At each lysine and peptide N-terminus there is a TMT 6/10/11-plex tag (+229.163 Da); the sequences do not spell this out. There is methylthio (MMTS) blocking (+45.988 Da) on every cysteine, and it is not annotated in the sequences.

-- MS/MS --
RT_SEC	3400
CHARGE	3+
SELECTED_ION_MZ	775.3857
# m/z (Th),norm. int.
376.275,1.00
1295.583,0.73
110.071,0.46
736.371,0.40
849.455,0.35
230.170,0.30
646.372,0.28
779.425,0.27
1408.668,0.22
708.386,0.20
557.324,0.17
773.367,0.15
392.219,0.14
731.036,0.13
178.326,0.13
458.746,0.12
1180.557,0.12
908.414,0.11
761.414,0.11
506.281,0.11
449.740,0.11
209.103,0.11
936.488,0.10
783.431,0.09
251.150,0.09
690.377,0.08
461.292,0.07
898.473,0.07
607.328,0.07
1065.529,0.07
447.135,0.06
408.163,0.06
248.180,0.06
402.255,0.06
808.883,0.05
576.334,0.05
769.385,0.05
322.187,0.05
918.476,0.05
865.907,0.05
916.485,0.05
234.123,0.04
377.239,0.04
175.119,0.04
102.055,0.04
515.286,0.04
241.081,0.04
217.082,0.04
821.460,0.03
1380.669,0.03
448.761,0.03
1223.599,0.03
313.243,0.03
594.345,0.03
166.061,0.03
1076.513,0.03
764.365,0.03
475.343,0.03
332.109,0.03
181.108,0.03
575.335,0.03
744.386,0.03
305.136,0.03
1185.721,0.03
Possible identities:
* FETEISEDDIHANW[Dioxidation]K	0.90
Error: -0.9 ppm | Backbone bonds with an ion: 14 of 14 | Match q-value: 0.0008 | Taxon: Mus musculus | Precursor neutral mass: 2323.135 Da
Matched peaks:
102.055 immonium E
110.071 immonium H
181.108 int(HA-CO)
209.103 int(HA)
217.082 int(SE)
230.170 tag ion
251.150 int(IH)
322.187 int(IHA)
332.109 int(SED)
376.275 y1
377.239 b1
447.135 int(SEDD)
458.746 y5++
506.281 b2
515.286 y6++
576.334 y2-H2O
594.345 y2
607.328 b3
690.377 y3-H2O
708.386 y3
736.371 b4
761.414 y4-H2O
764.365 b11-H2O++
769.385 precursor-H2O+++
773.367 b11++
779.425 y4
808.883 b12++
821.460 a5
849.455 b5
865.907 b13++
916.485 y5
918.476 b6-H2O
936.488 b6
1065.529 b7
1180.557 b8
1295.583 b9
1380.669 a10
1408.668 b10

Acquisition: Source species: Mus musculus. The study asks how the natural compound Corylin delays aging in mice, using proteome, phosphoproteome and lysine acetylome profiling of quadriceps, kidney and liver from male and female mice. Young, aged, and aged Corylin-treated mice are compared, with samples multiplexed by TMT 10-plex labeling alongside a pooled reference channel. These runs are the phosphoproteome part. Experimental condition: strain: C57BL/6J; material: quadriceps muscle; extract: TiO2 phosphopeptide enrichment (acetyl-lysine flow-through); sex: male; mixed groups: young, aged, aged + Corylin, pooled reference. Protein cleavage by trypsin. The data come from Orbitrap Fusion Lumos.